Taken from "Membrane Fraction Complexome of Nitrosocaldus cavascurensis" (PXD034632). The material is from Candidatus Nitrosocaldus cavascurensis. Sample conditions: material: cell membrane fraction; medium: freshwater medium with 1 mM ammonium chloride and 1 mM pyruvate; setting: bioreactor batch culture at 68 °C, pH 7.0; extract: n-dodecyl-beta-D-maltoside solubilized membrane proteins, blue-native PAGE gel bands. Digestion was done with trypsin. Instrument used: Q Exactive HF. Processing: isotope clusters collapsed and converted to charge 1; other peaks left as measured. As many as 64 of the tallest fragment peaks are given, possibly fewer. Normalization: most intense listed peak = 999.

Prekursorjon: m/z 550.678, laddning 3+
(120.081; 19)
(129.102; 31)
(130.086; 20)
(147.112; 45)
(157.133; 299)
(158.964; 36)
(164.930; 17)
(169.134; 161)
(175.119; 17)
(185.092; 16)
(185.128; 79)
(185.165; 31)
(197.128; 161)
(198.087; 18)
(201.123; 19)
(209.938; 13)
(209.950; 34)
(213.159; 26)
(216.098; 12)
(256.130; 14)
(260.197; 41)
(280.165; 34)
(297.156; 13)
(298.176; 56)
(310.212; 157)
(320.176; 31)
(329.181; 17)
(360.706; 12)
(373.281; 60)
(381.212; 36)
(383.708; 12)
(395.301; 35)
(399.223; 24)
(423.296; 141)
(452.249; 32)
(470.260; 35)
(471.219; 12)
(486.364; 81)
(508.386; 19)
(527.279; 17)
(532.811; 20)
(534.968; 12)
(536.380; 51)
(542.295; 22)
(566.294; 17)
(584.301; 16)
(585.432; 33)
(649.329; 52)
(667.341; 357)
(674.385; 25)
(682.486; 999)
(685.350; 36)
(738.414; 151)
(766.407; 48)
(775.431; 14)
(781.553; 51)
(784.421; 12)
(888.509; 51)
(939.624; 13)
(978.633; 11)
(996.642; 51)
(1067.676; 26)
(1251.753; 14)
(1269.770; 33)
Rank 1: AIPVTTAGGTVPVLILK
Match confidence: 99%
Other candidates: none found
PTMs: none; Elemental formula: C77H136N18O21; Matched intensity: 70%; Backbone bonds with an ion: 12 of 16; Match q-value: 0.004
Peak annotations: 682.49 is y(6), 157.13 is a(2), 169.13 is int(PV-CO), 197.13 is int(PV), 310.21 is int(IPV), 423.30 is int(PVLI), 486.36 is y(4), 185.13 is b(2), 373.28 is y(3), 298.18 is int(PVT), 536.38 is int(PVLIL), 996.64 is y(10), 781.55 is y(7), 147.11 is y(1), 260.20 is y(2), 470.26 is int(PVTTA), 280.17 is int(PVT-H2O), 585.43 is y(5), 1269.77 is y(13), 129.10 is y(1)-H2O, 185.17 is int(VL-CO), 213.16 is int(VL), 1067.68 is y(11), 399.22 is int(PVTT), 130.09 is y(1)-NH3, 201.12 is int(VT), 198.09 is int(GGT-H2O), 527.28 is int(PVTTAG), 939.62 is y(9), 216.10 is int(GGT), 978.63 is y(10)-H2O